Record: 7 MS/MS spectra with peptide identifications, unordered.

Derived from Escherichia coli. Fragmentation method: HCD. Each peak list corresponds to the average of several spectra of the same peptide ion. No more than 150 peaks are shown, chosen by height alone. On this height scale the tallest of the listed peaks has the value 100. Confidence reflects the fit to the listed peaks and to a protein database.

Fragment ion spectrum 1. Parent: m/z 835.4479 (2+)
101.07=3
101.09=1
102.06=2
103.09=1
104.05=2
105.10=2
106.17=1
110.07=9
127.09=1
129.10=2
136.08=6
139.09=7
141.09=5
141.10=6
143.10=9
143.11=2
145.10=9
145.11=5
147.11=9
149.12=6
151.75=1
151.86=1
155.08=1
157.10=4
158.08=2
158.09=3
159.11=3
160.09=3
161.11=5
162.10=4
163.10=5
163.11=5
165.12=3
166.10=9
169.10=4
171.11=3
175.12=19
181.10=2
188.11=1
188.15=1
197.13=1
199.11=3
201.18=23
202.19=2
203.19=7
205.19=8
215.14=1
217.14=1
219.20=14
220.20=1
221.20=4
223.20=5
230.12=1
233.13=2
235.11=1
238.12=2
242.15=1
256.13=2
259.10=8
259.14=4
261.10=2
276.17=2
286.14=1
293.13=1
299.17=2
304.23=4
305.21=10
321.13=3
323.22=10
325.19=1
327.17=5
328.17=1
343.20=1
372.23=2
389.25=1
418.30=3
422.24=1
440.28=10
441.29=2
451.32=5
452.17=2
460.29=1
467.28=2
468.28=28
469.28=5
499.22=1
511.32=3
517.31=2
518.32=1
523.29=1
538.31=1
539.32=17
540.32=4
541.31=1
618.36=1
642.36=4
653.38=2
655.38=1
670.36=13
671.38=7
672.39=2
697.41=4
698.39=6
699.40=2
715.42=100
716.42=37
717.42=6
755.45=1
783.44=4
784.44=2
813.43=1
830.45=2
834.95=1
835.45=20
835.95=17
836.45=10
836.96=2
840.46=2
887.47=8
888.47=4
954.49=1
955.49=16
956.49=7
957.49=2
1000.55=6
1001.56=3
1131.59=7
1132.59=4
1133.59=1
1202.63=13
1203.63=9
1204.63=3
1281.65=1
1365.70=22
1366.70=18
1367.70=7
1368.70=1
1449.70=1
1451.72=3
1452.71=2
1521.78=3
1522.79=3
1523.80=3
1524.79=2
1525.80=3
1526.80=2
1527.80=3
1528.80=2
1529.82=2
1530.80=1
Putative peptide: [iTRAQ8plex]-YAMIGDPTGALTR
Assignment confidence: secure, 99%
Other possibilities: none found
Elemental formula: C66[13C]7H120N19[15N]O22S; Bonds covered: 12 of 12; Protein's organism: Escherichia coli
Labelled peaks: 104.05 is imm(M); 136.08 is imm(Y); 158.09 is y1-NH3; 171.11 is int IG; 175.12 is y1; 181.10 is int PT-H2O; 197.13 is int LT-H2O; 199.11 is int PT; 215.14 is int LT; 230.12 is int TGA; 238.12 is int PTG-H2O; 242.15 is int GAL; 256.13 is int PTG; 259.14 is y2-NH3; 276.17 is y2; 286.14 is int IGD; 305.21 is whole tag; 327.17 is int PTGA; 328.17 is int PTGA 13C; 343.20 is int TGAL; 372.23 is y3-NH3; 389.25 is y3; 440.28 is a1; 441.29 is a1 13C; 460.29 is y4; 468.28 is b1; 469.28 is b1 13C; 511.32 is a2; 517.31 is y5; 518.32 is y5 13C; 539.32 is b2; 540.32 is b2 13C; 541.31 is int PTGALT; 618.36 is y6; 642.36 is a3; 670.36 is b3; 697.41 is y7-H2O; 698.39 is y7-NH3; 699.40 is y7-NH3 13C; 715.42 is y7; 716.42 is y7 13C; 717.42 is y7 13C2; 755.45 is a4; 783.44 is b4; 784.44 is b4 13C; 813.43 is y8-NH3; 830.45 is y8; 835.45 is parent++; 835.95 is parent++ 13C; 836.45 is parent++ 13C2; 836.96 is parent++ 13C3; 840.46 is b5; 887.47 is y9; 888.47 is y9 13C; 955.49 is b6; 956.49 is b6 13C; 957.49 is b6 13C2; 1000.55 is y10; 1001.56 is y10 13C; 1131.59 is y11; 1132.59 is y11 13C; 1133.59 is y11 13C2; 1202.63 is y12; 1203.63 is y12 13C; 1204.63 is y12 13C2; 1281.65 is b10

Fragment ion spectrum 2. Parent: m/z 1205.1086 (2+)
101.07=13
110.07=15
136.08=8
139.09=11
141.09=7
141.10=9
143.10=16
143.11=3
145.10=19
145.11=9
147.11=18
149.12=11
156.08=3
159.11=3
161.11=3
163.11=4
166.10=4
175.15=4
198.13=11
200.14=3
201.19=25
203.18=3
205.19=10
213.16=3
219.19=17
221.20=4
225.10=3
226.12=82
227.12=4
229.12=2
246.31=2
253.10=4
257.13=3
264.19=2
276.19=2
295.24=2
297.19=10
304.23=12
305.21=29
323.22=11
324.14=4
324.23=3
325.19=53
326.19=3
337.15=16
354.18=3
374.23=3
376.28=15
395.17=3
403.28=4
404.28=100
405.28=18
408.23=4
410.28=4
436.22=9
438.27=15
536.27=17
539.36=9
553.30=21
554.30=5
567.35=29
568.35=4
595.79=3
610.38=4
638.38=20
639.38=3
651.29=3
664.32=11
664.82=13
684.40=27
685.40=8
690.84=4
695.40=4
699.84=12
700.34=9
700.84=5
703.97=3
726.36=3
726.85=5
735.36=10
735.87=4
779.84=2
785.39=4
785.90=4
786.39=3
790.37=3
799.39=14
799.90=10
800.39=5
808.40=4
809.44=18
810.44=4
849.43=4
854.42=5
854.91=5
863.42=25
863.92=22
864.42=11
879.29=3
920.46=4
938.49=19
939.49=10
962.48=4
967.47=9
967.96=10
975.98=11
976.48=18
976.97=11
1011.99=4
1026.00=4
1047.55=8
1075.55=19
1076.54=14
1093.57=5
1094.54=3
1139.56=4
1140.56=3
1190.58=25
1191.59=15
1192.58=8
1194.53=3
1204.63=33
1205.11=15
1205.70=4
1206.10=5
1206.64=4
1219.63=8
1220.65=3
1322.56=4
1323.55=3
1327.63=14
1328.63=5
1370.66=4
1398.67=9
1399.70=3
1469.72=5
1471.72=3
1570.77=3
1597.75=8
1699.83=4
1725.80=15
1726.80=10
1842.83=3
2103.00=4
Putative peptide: [iTRAQ8plex]-VYAGNEHN[Deamidated]HAAQQPQVLDI
Assignment confidence: secure, 99%
Other possibilities: none found
Elemental formula: C98[13C]7H161N30[15N]O34; Bonds covered: 15 of 18; Protein's organism: Escherichia coli
Labelled peaks: 101.07 is imm(Q); 110.07 is imm(H); 136.08 is imm(Y); 198.13 is int QP-CO; 213.16 is int VL; 225.10 is int HN[Deamidated]-CO; 226.12 is int QP; 227.12 is int QP 13C; 229.12 is y2-H2O; 253.10 is int HN[Deamidated]; 257.13 is int QQ; 305.21 is whole tag; 324.14 is int N[Deamidated]HA; 325.19 is int PQV; 326.19 is int PQV 13C; 354.18 is int QQP; 376.28 is a1; 395.17 is int N[Deamidated]HAA; 404.28 is b1; 405.28 is b1 13C; 438.27 is int PQVL; 539.36 is a2; 553.30 is int PQVLD; 554.30 is int PQVLD 13C; 567.35 is b2; 568.35 is b2 13C; 610.38 is a3; 638.38 is b3; 639.38 is b3 13C; 664.32 is b9++; 664.82 is b9++ 13C; 684.40 is y6; 685.40 is y6 13C; 690.84 is b10-H2O++; 695.40 is b4; 699.84 is b10++; 700.34 is b10++ 13C; 700.84 is b10++ 13C2; 726.36 is b11-H2O++; 726.85 is b11-NH3++; 735.36 is b11++; 735.87 is b11++ 13C; 790.37 is b12-H2O++; 799.39 is b12++; 799.90 is b12++ 13C; 800.39 is b12++ 13C2; 809.44 is b5; 810.44 is b5 13C; 854.42 is b13-H2O++; 854.91 is b13-H2O++ 13C; 863.42 is b13++; 863.92 is b13++ 13C; 864.42 is b13++ 13C2; 920.46 is b6-H2O; 938.49 is b6; 939.49 is b6 13C; 967.47 is b15-NH3++; 967.96 is b15-NH3++ 13C; 975.98 is b15++; 976.48 is b15++ 13C; 976.97 is b15++ 13C2; 1047.55 is a7; 1075.55 is b7; 1076.54 is b7 13C; 1139.56 is b18++; 1190.58 is b8; 1191.59 is b8 13C; 1192.58 is b8 13C2; 1205.11 is parent++; 1219.63 is y11; 1220.65 is y11 13C; 1327.63 is b9; 1328.63 is b9 13C; 1370.66 is a10; 1398.67 is b10; 1399.70 is b10 13C; 1469.72 is b11; 1471.72 is y13; 1597.75 is b12; 1725.80 is b13; 1726.80 is b13 13C

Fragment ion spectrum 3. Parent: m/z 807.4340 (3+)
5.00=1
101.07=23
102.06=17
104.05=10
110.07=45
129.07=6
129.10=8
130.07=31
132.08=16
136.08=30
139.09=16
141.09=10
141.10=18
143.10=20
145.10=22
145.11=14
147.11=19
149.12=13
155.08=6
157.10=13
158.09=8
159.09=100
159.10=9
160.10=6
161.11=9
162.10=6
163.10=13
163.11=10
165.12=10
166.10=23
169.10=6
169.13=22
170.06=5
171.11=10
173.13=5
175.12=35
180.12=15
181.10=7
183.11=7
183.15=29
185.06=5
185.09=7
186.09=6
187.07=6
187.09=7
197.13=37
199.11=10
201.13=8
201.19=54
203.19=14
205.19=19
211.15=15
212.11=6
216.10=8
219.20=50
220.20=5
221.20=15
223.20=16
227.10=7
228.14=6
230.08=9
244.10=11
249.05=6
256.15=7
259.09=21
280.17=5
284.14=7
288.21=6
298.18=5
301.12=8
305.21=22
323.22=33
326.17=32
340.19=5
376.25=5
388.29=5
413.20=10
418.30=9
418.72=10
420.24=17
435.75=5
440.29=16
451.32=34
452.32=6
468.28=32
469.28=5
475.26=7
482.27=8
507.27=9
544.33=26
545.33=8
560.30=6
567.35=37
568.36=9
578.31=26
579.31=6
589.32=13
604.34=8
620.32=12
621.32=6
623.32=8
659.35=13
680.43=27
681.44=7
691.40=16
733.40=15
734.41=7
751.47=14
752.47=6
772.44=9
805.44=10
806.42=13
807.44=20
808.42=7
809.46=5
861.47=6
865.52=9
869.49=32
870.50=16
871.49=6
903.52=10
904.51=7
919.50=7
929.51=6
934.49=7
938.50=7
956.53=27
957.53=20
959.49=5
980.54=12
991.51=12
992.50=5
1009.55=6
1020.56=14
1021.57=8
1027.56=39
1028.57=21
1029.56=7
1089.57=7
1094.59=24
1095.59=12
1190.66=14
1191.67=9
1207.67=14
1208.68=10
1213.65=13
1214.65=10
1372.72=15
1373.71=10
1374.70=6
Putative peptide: [iTRAQ8plex]-YVIANN[Deamidated]NLWASPLDQQLR
Assignment confidence: probable, 90%
Other possibilities: none found
Elemental formula: C102[13C]7H170N29[15N]O32; Bonds covered: 16 of 17; Protein's organism: Escherichia coli
Labelled peaks: 101.07 is imm(Q); 136.08 is imm(Y); 158.09 is y1-NH3; 159.09 is imm(W); 160.10 is imm(W) 13C; 175.12 is y1; 280.17 is int SPL-H2O; 288.21 is y2; 298.18 is int SPL; 301.12 is int ANN[Deamidated]; 305.21 is whole tag; 326.17 is int PLD; 413.20 is int SPLD; 440.29 is a1; 468.28 is b1; 469.28 is b1 13C; 544.33 is y4; 545.33 is y4 13C; 567.35 is b2; 568.36 is b2 13C; 659.35 is y5; 680.43 is b3; 681.44 is b3 13C; 751.47 is b4; 752.47 is b4 13C; 772.44 is y6; 807.44 is parent+++; 865.52 is b5; 869.49 is y7; 870.50 is y7 13C; 871.49 is y7 13C2; 938.50 is y8-H2O; 956.53 is y8; 957.53 is y8 13C; 980.54 is b6; 1009.55 is y9-H2O; 1027.56 is y9; 1028.57 is y9 13C; 1029.56 is y9 13C2; 1094.59 is b7; 1095.59 is b7 13C; 1207.67 is b8; 1208.68 is b8 13C; 1213.65 is y10; 1214.65 is y10 13C

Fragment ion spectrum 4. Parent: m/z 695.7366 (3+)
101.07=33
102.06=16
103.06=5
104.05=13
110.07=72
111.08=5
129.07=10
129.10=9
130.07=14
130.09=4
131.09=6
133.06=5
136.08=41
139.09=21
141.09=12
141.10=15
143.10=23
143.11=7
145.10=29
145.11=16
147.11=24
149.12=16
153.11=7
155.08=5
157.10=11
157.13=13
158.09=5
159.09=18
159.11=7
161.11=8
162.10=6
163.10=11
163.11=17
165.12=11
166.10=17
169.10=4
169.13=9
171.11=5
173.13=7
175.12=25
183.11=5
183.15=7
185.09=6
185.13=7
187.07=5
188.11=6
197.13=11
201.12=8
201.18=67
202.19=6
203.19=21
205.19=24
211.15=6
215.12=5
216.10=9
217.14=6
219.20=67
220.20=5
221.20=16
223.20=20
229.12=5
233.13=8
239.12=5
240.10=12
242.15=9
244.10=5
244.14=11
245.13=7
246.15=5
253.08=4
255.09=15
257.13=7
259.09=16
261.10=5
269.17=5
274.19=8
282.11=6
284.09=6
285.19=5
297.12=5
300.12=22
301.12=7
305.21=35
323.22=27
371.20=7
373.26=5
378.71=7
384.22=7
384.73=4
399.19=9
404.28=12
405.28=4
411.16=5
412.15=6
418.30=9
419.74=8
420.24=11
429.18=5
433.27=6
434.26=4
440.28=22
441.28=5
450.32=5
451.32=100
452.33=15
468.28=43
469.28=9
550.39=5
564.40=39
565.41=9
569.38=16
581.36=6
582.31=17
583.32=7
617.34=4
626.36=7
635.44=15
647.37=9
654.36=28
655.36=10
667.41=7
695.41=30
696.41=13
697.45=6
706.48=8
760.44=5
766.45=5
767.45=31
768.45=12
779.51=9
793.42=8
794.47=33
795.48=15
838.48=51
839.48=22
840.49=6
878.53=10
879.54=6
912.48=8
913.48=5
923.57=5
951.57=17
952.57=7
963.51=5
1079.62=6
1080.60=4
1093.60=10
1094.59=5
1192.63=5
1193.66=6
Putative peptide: [iTRAQ8plex]-YWLAIQQGDAALK[iTRAQ8plex]
Assignment confidence: secure, 99%
Other possibilities: none found
Elemental formula: C83[13C]14H153N23[15N]2O25; Bonds covered: 11 of 12; Protein's organism: Escherichia coli
Labelled peaks: 101.07 is imm(Q); 136.08 is imm(Y); 159.09 is imm(W); 244.10 is int GDA; 274.19 is y2-NH3++; 305.21 is whole tag; 371.20 is int DAAL; 429.18 is int QQGD; 440.28 is a1; 441.28 is a1 13C; 451.32 is y1; 452.33 is y1 13C; 468.28 is b1; 469.28 is b1 13C; 564.40 is y2; 565.41 is y2 13C; 626.36 is a2; 635.44 is y3; 654.36 is b2; 655.36 is b2 13C; 706.48 is y4; 767.45 is b3; 768.45 is b3 13C; 838.48 is b4; 839.48 is b4 13C; 840.49 is b4 13C2; 878.53 is y6; 879.54 is y6 13C; 923.57 is a5; 951.57 is b5; 952.57 is b5 13C; 1079.62 is b6

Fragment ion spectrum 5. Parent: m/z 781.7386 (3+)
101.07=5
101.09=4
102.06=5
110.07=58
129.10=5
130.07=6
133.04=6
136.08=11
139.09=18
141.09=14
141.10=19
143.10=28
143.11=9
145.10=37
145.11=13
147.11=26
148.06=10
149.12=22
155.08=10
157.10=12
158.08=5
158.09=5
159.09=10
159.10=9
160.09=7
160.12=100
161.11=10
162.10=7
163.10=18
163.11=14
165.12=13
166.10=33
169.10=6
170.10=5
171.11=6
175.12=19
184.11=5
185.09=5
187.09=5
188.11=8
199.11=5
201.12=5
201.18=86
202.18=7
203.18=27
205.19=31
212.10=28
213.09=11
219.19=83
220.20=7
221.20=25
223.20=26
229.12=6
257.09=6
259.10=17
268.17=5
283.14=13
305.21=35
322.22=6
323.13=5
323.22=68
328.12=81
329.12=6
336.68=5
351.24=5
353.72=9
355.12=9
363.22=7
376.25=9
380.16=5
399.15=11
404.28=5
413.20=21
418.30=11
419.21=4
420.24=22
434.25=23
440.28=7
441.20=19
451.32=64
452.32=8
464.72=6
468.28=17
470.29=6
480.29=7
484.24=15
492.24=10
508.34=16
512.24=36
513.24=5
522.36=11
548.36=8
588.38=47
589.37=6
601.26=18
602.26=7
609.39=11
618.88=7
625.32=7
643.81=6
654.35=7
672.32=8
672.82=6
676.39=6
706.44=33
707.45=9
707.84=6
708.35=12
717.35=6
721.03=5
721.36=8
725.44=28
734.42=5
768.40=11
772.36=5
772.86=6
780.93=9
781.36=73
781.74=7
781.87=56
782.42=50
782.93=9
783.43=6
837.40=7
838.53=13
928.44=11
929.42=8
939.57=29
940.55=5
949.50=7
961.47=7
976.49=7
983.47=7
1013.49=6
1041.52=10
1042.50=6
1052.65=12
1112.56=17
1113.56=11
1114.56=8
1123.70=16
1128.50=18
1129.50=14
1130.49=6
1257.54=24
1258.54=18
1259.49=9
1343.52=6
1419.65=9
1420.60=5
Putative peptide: [iTRAQ8plex]-YWNC[Carbamidomethyl]LAPNAGGEPTGK[iTRAQ8plex]
Assignment confidence: probable, 90%
Other possibilities: none found
Elemental formula: C90[13C]14H159N27[15N]2O30S; Bonds covered: 10 of 15; Protein's organism: Escherichia coli
Labelled peaks: 102.06 is imm(E); 133.04 is imm(C(cam)); 136.08 is imm(Y); 159.09 is imm(W); 305.21 is whole tag; 353.72 is y4++; 440.28 is a1; 451.32 is y1; 452.32 is y1 13C; 468.28 is b1; 508.34 is y2; 609.39 is y3; 654.35 is b2; 706.44 is y4; 707.45 is y4 13C; 768.40 is b3; 781.74 is parent+++; 928.44 is b4; 1041.52 is b5; 1112.56 is b6; 1113.56 is b6 13C; 1114.56 is b6 13C2

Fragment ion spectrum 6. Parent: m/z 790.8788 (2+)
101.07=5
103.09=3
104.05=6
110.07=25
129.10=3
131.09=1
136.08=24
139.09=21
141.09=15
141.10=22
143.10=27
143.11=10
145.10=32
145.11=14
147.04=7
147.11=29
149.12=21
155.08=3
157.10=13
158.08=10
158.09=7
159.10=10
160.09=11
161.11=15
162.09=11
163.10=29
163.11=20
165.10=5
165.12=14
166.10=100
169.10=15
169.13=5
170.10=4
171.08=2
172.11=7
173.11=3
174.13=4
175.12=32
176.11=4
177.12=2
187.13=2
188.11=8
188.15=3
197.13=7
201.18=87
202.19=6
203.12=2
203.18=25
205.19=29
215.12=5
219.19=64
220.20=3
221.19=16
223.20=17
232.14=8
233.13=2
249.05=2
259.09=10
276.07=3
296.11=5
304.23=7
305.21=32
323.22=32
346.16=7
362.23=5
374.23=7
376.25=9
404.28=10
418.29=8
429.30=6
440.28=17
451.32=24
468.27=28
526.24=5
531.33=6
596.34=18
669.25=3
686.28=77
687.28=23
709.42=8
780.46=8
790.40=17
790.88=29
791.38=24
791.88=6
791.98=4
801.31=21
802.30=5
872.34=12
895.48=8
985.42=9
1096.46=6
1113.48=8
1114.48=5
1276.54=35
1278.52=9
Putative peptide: [iTRAQ8plex]-YQLAN[Deamidated]C[Carbamidomethyl]YMGR
Assignment confidence: secure, 99%
Other possibilities: none found
Elemental formula: C61[13C]7H105N18[15N]O20S2; Bonds covered: 8 of 9; Protein's organism: Escherichia coli
Labelled peaks: 101.07 is imm(Q); 104.05 is imm(M); 136.08 is imm(Y); 158.09 is y1-NH3; 175.12 is y1; 215.12 is y2-NH3; 232.14 is y2; 305.21 is whole tag; 346.16 is y3-NH3; 440.28 is a1; 468.27 is b1; 526.24 is y4; 596.34 is b2; 669.25 is y5-NH3; 686.28 is y5; 687.28 is y5 13C; 709.42 is b3; 780.46 is b4; 790.88 is parent++; 791.38 is parent++ 13C; 791.88 is parent++ 13C2; 801.31 is y6; 802.30 is y6 13C; 872.34 is y7; 895.48 is b5; 985.42 is y8; 1096.46 is y9-NH3; 1113.48 is y9; 1114.48 is y9 13C

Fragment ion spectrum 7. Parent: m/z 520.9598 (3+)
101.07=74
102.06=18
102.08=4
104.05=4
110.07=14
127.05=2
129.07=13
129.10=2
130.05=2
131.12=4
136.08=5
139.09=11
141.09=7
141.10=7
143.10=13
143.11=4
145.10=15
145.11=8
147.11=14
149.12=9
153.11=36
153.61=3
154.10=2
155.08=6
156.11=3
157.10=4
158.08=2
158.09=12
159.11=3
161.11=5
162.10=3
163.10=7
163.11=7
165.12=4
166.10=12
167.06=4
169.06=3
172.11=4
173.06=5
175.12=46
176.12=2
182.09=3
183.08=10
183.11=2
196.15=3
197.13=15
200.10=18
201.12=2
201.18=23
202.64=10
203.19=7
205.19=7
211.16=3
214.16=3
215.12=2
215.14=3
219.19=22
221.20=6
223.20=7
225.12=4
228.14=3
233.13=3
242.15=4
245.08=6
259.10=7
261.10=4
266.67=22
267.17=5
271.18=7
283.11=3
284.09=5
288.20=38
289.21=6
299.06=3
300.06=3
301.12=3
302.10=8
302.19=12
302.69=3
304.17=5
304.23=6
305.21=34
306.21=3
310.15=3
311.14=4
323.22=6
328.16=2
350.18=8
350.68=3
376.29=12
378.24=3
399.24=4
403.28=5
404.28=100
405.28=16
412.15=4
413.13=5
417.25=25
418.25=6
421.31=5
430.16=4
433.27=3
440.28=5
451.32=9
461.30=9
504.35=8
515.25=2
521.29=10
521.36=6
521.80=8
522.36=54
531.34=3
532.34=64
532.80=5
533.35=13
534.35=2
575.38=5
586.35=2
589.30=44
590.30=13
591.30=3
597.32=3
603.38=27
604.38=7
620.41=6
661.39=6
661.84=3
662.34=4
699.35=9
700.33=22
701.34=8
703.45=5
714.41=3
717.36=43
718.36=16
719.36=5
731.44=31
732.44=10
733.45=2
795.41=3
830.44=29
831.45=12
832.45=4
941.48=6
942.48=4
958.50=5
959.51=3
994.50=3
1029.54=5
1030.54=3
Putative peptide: [iTRAQ8plex]-VQAQIQGDEIR
Assignment confidence: secure, 99%
Other possibilities: none found
Elemental formula: C59[13C]7H113N20[15N]O22; Bonds covered: 9 of 10; Protein's organism: Escherichia coli
Labelled peaks: 101.07 is imm(Q); 102.06 is imm(E); 102.08 is imm(Q) 13C; 158.09 is y1-NH3; 172.11 is int QA-CO; 173.06 is int GD; 175.12 is y1; 176.12 is y1 13C; 200.10 is int QA; 214.16 is int QI-CO; 242.15 is int QI; 245.08 is int DE; 271.18 is y2-NH3; 284.09 is int GDE-H2O; 288.20 is y2; 289.21 is y2 13C; 301.12 is int QGD; 302.10 is int GDE; 305.21 is whole tag; 306.21 is whole tag 13C; 328.16 is int QAQ; 350.18 is y6-H2O++; 350.68 is y6-H2O++ 13C; 376.29 is a1; 399.24 is y3-H2O; 404.28 is b1; 405.28 is b1 13C; 417.25 is y3; 418.25 is y3 13C; 430.16 is int QGDE; 504.35 is a2; 532.34 is b2; 533.35 is b2 13C; 534.35 is b2 13C2; 575.38 is a3; 586.35 is b3-NH3; 589.30 is y5; 590.30 is y5 13C; 591.30 is y5 13C2; 603.38 is b3; 604.38 is b3 13C; 699.35 is y6-H2O; 700.33 is y6-NH3; 701.34 is y6-NH3 13C; 703.45 is a4; 714.41 is b4-NH3; 717.36 is y6; 718.36 is y6 13C; 719.36 is y6 13C2; 731.44 is b4; 732.44 is b4 13C; 733.45 is b4 13C2; 830.44 is y7; 831.45 is y7 13C; 832.45 is y7 13C2; 941.48 is y8-NH3; 942.48 is y8-NH3 13C; 958.50 is y8; 959.51 is y8 13C; 1029.54 is y9; 1030.54 is y9 13C